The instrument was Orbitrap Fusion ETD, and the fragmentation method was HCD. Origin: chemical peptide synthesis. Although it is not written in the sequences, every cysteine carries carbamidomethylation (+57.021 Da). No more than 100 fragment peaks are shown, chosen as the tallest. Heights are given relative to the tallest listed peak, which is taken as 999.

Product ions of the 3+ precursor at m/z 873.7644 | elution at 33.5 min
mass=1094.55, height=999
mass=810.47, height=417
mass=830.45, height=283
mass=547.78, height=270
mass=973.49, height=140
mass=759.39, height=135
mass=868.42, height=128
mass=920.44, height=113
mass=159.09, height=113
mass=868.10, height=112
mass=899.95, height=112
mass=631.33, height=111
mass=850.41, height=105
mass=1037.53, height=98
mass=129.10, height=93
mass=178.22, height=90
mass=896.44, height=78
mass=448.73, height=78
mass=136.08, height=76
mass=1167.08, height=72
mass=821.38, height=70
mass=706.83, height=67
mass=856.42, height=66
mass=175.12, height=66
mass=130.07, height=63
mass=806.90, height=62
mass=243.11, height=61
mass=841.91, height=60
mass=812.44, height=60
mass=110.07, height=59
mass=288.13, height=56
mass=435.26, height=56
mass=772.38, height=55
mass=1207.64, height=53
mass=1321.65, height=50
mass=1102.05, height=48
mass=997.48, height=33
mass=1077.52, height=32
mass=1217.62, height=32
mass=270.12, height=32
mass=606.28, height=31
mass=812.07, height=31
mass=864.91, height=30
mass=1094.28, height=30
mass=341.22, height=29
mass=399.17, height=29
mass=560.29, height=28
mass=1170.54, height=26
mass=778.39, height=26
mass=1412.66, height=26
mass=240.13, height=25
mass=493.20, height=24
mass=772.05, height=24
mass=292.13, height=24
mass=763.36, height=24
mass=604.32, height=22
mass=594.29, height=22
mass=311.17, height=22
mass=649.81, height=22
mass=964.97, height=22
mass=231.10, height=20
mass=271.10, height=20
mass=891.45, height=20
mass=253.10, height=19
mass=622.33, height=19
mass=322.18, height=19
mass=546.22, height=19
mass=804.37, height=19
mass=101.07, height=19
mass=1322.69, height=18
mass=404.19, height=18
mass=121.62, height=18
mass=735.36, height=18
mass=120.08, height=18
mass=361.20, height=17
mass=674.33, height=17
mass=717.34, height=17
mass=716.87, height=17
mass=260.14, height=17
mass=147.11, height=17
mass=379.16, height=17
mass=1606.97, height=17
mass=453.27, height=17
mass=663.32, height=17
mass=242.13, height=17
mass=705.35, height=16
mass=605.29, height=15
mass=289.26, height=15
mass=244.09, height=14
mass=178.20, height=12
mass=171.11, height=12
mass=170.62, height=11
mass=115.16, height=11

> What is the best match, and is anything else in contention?
1. WTEEKFVSYQNIPTHQAQAWR (very high, 99%)

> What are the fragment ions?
{"101.07": "imm Q", "110.07": "imm H", "120.08": "imm F", "136.08": "imm Y", "159.09": "imm W", "175.12": "y1+", "231.10": "internal TE", "243.11": "internal QN", "260.14": "a2+", "270.12": "b2-H2O+", "288.13": "b2+", "292.13": "internal YQ", "361.20": "y2+", "379.16": "internal SYQ", "399.17": "b3-H2O+", "448.73": "y7++", "493.20": "internal SYQN", "546.22": "b4+", "547.78": "y9++", "560.29": "y4+", "604.32": "y10++", "631.33": "y5+", "649.81": "b10++", "663.32": "internal PTHQAQ", "706.83": "b11++", "759.39": "y6+", "763.36": "b12++", "804.37": "b6-NH3+", "806.90": "y13++", "821.38": "b6+", "841.91": "y14-NH3++", "850.41": "y14++", "868.10": "p-NH3+++", "868.42": "p-NH3+++ M+1", "891.45": "y15-NH3++", "896.44": "y7+", "899.95": "y15++", "920.44": "b7+", "964.97": "y16-NH3++", "973.49": "y16++", "997.48": "y8+", "1037.53": "y17++", "1077.52": "y9-NH3+", "1094.55": "y9+", "1102.05": "y18++", "1170.54": "b9+", "1207.64": "y10+", "1321.65": "y11+", "1412.66": "b11+"}

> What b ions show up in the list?
b2, b4, b6, b7, b9, b10, b11 and b12.

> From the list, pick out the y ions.
y1, y2, y4, y5, y6, y7, y8, y9, y10, y11, y13, y14, y15, y16, y17 and y18.